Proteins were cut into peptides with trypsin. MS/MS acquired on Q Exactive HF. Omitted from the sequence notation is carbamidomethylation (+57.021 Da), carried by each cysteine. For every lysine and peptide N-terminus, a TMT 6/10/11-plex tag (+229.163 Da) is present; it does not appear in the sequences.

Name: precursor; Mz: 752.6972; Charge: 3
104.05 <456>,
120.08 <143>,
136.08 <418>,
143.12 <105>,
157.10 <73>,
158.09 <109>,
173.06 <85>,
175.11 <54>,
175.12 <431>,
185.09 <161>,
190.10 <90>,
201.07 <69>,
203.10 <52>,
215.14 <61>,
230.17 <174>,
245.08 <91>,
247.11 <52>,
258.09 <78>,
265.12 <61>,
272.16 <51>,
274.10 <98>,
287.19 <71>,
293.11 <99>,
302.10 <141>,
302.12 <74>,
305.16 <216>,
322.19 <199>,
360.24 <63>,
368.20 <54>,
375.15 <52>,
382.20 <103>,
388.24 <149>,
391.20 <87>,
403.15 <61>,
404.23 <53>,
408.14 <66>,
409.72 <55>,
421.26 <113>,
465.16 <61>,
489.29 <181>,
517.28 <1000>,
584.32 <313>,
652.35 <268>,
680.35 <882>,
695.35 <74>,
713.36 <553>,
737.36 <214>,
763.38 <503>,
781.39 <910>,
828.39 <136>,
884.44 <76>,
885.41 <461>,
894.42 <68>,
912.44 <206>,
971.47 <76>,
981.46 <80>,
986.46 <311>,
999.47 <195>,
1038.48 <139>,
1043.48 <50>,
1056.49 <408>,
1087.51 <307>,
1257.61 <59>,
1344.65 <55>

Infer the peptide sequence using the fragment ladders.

The neutral mass is 2255.070 Da for the 3+ precursor at m/z 752.6972.

Start at 19.018 (water plus a proton) and follow the y series from the C-terminus:
y1 175.12: +156.10 = R
y2 322.19: +147.07 = F
y3 421.26: +99.07 = V
y4 584.32: +163.06 = Y
y5 713.36: +129.04 = E
y6 828.39: +115.03 = D
y7 885.41: +57.02 = G
y8 986.46: +101.05 = T
y9 1087.51: +101.05 = T
y11 1257.61: +170.10 = perhaps A + V, or G + L/I (order unknown)
y12 1344.65: +87.04 = S
Gap from the last y ion to MH+: 911.43 = residues left unassigned

From a start of one proton (1.007), the b ions read from the N-terminal end:
b1 287.19: +286.18 = G with the terminal +229.16
b2 388.24: +101.05 = T
b3 517.28: +129.04 = E
b4 680.35: +163.07 = Y
b5 781.39: +101.04 = T
b6 912.44: +131.05 = M
b7 999.47: +87.03 = S
b8 1056.49: +57.02 = G

The complement of y 1087.51 lies 113.08 from b 1056.49: L/I

This spectrum was matched to GTEYTMSGLTTGDEYVFR, which has a computed mass of 2255.062 Da. The ladders do not distinguish L from I.

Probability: 99%
Peak identities: imm(M) = 104.05 | imm(F) = 120.08 | imm(Y) = 136.08 | y1-NH3 = 158.09 | int GD = 173.06 | int TT-CO = 175.11 | y1 = 175.12 | int TT-H2O = 185.09 | int TT = 203.10 | int LT = 215.14 | tag ion = 230.17 | int DE = 245.08 | int YT-H2O = 247.11 | int YT = 265.12 | int GLT = 272.16 | int TGD = 274.10 | b1 = 287.19 | int EY = 293.11 | int GDE = 302.10 | y2-NH3 = 305.16 | y2 = 322.19 | a2 = 360.24 | int TTGD = 375.15 | b2 = 388.24 | int TGDE = 403.15 | y3-NH3 = 404.23 | int DEY = 408.14 | y3 = 421.26 | int GDEY = 465.16 | a3 = 489.29 | b3 = 517.28 | y4 = 584.32 | a4 = 652.35 | b4 = 680.35 | y5-H2O = 695.35 | y5 = 713.36 | b5-H2O = 763.38 | b5 = 781.39 | y6 = 828.39 | a6 = 884.44 | y7 = 885.41 | b6-H2O = 894.42 | b6 = 912.44 | a7 = 971.47 | b7-H2O = 981.46 | y8 = 986.46 | b7 = 999.47 | b8-H2O = 1038.48 | b8 = 1056.49 | y9 = 1087.51 | y11 = 1257.61 | y12 = 1344.65